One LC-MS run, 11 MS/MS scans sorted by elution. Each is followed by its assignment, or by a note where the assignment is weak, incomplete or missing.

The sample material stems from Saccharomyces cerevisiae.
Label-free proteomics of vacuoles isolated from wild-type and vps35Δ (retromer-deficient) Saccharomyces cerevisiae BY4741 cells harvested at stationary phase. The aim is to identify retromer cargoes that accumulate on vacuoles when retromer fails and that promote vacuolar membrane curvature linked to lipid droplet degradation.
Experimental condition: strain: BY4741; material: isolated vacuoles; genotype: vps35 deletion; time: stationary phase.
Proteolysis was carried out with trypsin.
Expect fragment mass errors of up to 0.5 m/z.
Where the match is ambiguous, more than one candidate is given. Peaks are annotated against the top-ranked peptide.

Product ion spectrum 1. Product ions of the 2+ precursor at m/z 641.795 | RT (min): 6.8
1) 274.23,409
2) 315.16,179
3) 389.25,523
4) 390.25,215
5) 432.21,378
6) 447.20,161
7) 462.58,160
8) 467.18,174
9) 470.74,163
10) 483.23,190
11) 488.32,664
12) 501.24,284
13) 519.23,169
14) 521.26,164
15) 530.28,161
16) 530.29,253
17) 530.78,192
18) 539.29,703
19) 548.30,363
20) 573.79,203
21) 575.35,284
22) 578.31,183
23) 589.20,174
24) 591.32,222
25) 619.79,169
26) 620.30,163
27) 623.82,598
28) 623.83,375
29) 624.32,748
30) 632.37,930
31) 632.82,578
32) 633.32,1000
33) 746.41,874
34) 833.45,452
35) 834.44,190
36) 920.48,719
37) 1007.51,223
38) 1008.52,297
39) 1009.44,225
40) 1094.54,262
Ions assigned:
m/z 274.23: y2
m/z 389.25: y3
m/z 488.32: y4
m/z 575.35: y5
m/z 632.37: y6
m/z 746.41: y7
m/z 833.45: y8
m/z 920.48: y9
m/z 1007.51: y10
m/z 1094.54: y11
m/z 591.32: y12++
m/z 1009.44: b11
m/z 432.21: b5-H2O
m/z 519.23: b6-H2O
m/z 632.82: p-H2O++
m/z 834.44: y8 isotope
Plausible peptides:
  TSSSSSNGSVDVR	99%
Modified residues: none
Monoisotopic mass: 1281.5797 Da
Intensity explained: 49%
Species: Saccharomyces cerevisiae
Peptide ends: one end was not made by the enzyme

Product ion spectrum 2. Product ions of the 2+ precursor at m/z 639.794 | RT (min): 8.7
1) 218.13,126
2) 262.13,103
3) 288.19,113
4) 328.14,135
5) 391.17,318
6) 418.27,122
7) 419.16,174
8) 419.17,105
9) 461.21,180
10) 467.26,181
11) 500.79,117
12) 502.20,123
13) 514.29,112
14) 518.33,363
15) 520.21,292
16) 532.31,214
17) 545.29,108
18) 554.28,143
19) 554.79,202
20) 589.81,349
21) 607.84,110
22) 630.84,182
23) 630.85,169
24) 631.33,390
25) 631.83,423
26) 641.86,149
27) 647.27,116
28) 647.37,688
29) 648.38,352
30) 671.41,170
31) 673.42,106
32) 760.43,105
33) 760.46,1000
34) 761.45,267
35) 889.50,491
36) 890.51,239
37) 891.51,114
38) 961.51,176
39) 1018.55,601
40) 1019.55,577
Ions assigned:
m/z 518.33: y4
m/z 647.37: y5
m/z 502.20: b5
m/z 631.33: b6
m/z 760.46: b7
m/z 889.50: b8
m/z 1018.55: b9
m/z 648.38: y5 isotope
m/z 761.45: b7 isotope
m/z 890.51: b8 isotope
Plausible peptides:
  ESGVEEEEELK picked at isotope +1	90%
Modified residues: none
Monoisotopic mass: 1276.5671 Da
Intensity explained: 45%
Species: Saccharomyces cerevisiae

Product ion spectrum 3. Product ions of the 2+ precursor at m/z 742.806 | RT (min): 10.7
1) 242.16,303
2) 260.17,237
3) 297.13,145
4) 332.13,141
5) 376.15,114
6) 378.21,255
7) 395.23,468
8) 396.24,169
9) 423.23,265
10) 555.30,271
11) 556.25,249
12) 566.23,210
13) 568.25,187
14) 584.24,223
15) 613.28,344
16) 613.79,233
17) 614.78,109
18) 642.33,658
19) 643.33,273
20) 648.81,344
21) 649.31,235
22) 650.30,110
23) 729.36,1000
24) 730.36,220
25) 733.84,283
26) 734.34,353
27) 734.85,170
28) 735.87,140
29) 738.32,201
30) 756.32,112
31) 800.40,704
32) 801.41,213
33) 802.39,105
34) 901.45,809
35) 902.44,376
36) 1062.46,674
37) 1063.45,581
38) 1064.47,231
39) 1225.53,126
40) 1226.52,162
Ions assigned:
m/z 556.25: y4
m/z 643.33: y5
m/z 730.36: y6
m/z 801.41: y7
m/z 902.44: y8
m/z 1062.46: y9
m/z 1225.53: y10
m/z 613.28: y10++
m/z 648.81: y11++
m/z 260.17: b3
m/z 423.23: b4
m/z 376.15: y3-NH3
m/z 242.16: b3-H2O
m/z 566.23: b5-NH3
m/z 395.23: a4
m/z 555.30: a5
m/z 733.84: p-H2O++
m/z 802.39: y7 isotope
Plausible peptides:
  STAYC[+57.0215]TASSYN[+0.9840]MK	30%

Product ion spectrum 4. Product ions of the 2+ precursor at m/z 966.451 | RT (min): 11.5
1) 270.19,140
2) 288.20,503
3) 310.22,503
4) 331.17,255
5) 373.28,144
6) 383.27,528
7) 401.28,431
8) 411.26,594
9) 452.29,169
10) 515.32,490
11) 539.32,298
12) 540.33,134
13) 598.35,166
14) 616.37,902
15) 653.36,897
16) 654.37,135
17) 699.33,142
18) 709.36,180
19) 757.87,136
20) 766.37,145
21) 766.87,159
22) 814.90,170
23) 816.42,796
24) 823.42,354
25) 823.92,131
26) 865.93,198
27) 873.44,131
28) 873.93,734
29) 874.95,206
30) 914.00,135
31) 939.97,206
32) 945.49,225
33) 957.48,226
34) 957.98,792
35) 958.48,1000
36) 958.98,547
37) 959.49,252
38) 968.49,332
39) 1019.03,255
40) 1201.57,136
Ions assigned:
m/z 310.22: y2
m/z 411.26: y3
m/z 539.32: y4
m/z 653.36: y5
m/z 816.42: y6
m/z 1201.57: y9
m/z 709.36: y11++
m/z 766.37: y12++
m/z 873.44: y14++
m/z 288.20: b3
m/z 401.28: b4
m/z 515.32: b5
m/z 616.37: b6
m/z 914.00: y15-H2O++
m/z 270.19: b3-H2O
m/z 383.27: b4-H2O
m/z 598.35: b6-H2O
m/z 373.28: a4
m/z 957.48: p-H2O++
m/z 540.33: y4 isotope
m/z 654.37: y5 isotope
Plausible peptides:
  SVTLNTDQEQYNQTYK	99%
Modified residues: none
Monoisotopic mass: 1930.8908 Da
Intensity explained: 55%
Species: Saccharomyces cerevisiae
Peptide ends: one end was not made by the enzyme

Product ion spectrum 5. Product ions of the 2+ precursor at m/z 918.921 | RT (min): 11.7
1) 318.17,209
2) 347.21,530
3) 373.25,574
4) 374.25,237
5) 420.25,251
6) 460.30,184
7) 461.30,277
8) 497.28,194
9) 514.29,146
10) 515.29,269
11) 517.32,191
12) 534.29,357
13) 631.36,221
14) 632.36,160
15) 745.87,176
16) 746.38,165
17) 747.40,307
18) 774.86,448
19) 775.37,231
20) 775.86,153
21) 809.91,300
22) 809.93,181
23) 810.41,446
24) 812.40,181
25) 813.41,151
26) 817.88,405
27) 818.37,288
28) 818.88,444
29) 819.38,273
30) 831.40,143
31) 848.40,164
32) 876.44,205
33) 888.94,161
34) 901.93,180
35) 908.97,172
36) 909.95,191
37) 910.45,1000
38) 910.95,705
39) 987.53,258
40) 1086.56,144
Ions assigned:
m/z 420.25: y4
m/z 534.29: y5
m/z 747.40: y7
m/z 876.44: y8
m/z 745.87: y14++
m/z 809.91: y15++
m/z 347.21: b3
m/z 460.30: b4
m/z 517.32: b5
m/z 631.36: b6
m/z 909.95: p-H2O++
Plausible peptides:
  AFQIGNNESENVNSGEK	99%
Modified residues: none
Monoisotopic mass: 1835.8286 Da
Intensity explained: 26%
Species: Saccharomyces cerevisiae
Peptide ends: one end was not made by the enzyme

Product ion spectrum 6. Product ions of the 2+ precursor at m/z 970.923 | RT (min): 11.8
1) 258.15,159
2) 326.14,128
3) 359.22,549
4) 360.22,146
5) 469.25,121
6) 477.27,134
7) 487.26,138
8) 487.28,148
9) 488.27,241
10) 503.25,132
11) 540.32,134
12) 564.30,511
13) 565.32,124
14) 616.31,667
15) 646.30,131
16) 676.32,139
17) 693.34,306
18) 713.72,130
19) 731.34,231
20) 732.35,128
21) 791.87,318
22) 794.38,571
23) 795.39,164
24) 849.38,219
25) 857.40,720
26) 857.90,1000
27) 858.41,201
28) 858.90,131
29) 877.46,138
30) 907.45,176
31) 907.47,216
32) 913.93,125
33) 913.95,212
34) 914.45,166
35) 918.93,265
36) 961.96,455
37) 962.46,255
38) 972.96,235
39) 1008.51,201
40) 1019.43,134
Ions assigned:
m/z 477.27: y4
m/z 564.30: y5
m/z 693.34: y6
m/z 794.38: y7
m/z 907.47: y8
m/z 1008.51: y9
m/z 791.87: y14++
m/z 857.40: y15++
m/z 913.95: y16++
m/z 359.22: b3
m/z 487.28: b4
m/z 616.31: b5
m/z 731.34: b6
m/z 258.15: y2-NH3
m/z 676.32: y6-NH3
m/z 469.25: b4-H2O
m/z 961.96: p-H2O++
m/z 360.22: b3 isotope
m/z 565.32: y5 isotope
m/z 732.35: b6 isotope
m/z 795.39: y7 isotope
Plausible peptides:
  NIMQEDDSTITESDSQK	99%
Modified residues: none
Monoisotopic mass: 1939.8317 Da
Intensity explained: 60%
Species: Saccharomyces cerevisiae
Peptide ends: one end was not made by the enzyme

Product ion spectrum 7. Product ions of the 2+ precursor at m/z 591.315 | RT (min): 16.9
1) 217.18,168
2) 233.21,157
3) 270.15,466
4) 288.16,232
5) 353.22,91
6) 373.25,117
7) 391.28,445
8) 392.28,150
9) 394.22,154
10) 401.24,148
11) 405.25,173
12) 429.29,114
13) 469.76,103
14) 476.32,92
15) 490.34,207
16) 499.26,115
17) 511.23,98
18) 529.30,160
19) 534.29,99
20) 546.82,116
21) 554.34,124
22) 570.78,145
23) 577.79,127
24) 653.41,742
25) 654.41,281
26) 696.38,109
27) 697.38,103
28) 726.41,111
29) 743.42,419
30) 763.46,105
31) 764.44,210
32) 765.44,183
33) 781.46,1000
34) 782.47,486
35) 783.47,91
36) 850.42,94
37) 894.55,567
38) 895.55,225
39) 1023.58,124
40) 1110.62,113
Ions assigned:
m/z 391.28: y3
m/z 490.34: y4
m/z 653.41: y5
m/z 781.46: y6
m/z 894.55: y7
m/z 1023.58: y8
m/z 1110.62: y9
m/z 288.16: b3
m/z 401.24: b4
m/z 529.30: b5
m/z 764.44: y6-NH3
m/z 270.15: b3-H2O
m/z 511.23: b5-H2O
m/z 373.25: a4 or y3-H2O
m/z 763.46: a7 or y6-H2O
m/z 392.28: y3 isotope
m/z 654.41: y5 isotope
m/z 782.47: y6 isotope
m/z 895.55: y7 isotope
Plausible peptides:
  ASEIQYVMLK	99%
Modified residues: none
Monoisotopic mass: 1180.6162 Da
Intensity explained: 67%
Species: Saccharomyces cerevisiae
Peptide ends: one end was not made by the enzyme

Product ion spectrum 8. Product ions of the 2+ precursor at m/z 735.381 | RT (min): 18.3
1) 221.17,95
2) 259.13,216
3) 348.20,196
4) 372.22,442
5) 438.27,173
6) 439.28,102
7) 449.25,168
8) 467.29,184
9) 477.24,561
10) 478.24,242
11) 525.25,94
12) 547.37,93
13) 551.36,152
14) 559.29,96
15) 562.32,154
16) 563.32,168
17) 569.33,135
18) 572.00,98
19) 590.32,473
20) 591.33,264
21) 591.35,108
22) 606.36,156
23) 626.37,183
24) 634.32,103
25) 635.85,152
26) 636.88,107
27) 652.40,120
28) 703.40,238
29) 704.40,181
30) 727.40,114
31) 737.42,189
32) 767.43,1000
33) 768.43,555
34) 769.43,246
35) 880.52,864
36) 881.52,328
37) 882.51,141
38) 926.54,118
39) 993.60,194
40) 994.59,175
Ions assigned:
m/z 438.27: y3
m/z 551.36: y4
m/z 652.40: y5
m/z 767.43: y6
m/z 880.52: y7
m/z 993.60: y8
m/z 626.37: y10++
m/z 348.20: b3
m/z 477.24: b4
m/z 590.32: b5
m/z 703.40: b6
m/z 449.25: a4
m/z 562.32: a5
m/z 478.24: b4 isotope
m/z 768.43: y6 isotope
m/z 881.52: y7 isotope
Plausible peptides:
  AFEELIN[+0.9840]TIYQK	99%
Modified residues: deamidation on N7
Monoisotopic mass: 1468.7450 Da
Intensity explained: 60%
Species: Saccharomyces cerevisiae

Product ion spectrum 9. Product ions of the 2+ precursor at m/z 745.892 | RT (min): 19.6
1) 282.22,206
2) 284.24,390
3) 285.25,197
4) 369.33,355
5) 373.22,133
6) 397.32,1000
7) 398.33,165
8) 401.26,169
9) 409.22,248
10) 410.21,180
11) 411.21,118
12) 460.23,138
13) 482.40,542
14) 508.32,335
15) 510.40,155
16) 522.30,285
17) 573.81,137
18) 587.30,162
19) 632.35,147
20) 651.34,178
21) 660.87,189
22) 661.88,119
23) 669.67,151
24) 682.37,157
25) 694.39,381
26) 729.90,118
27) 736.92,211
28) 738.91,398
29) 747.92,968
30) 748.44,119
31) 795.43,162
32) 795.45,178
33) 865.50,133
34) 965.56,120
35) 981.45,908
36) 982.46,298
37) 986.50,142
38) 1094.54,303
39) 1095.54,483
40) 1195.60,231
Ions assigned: nothing assigned
Plausible peptides: unknown

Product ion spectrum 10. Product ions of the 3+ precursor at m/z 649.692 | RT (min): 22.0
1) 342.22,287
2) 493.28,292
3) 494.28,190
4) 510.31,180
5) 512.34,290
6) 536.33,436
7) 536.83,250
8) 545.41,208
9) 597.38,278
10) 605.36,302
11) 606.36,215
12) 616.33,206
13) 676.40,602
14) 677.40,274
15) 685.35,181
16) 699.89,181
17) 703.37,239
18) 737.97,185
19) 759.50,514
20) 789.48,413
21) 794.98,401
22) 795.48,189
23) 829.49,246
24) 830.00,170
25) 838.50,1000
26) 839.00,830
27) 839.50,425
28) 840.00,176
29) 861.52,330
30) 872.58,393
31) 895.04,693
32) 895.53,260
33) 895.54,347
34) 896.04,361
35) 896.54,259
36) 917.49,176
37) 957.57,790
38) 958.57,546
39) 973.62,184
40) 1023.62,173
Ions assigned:
m/z 545.41: y5
m/z 759.50: y7
m/z 872.58: y8
m/z 973.62: y9
m/z 794.98: y14++
m/z 838.50: y15++
m/z 895.04: y16++
m/z 597.38: y16+++
m/z 676.40: b7
m/z 861.52: b8
m/z 677.40: b7 isotope
Plausible peptides:
  SALSDSDK[+57.0215]ITLDVATLIK	70%

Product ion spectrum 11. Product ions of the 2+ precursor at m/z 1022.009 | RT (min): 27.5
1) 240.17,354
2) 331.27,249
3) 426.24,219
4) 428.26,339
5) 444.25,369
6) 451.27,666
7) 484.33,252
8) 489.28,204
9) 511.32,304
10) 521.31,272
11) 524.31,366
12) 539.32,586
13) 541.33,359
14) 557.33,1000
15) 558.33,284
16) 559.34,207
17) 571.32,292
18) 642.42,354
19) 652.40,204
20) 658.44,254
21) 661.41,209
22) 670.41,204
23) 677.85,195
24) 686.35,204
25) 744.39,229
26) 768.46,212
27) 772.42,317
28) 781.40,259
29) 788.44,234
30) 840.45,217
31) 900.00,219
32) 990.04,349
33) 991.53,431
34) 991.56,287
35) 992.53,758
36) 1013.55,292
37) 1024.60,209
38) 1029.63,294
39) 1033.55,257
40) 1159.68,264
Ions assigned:
m/z 451.27: y3
m/z 781.40: y6
m/z 991.53: y8
m/z 444.25: b5
m/z 557.33: b6
m/z 670.41: b7
m/z 677.85: y11-H2O++
m/z 240.17: b3-H2O
m/z 426.24: b5-H2O
m/z 539.32: b6-H2O
m/z 652.40: b7-H2O
m/z 1033.55: b10-H2O
m/z 642.42: a7
m/z 558.33: b6 isotope
Plausible peptides:
  LSGADILM[+15.9949]SFPLQMAFER picked at isotope +1	90%
Modified residues: oxidation on M8
Monoisotopic mass: 2041.0013 Da
Intensity explained: 42%
Species: Saccharomyces cerevisiae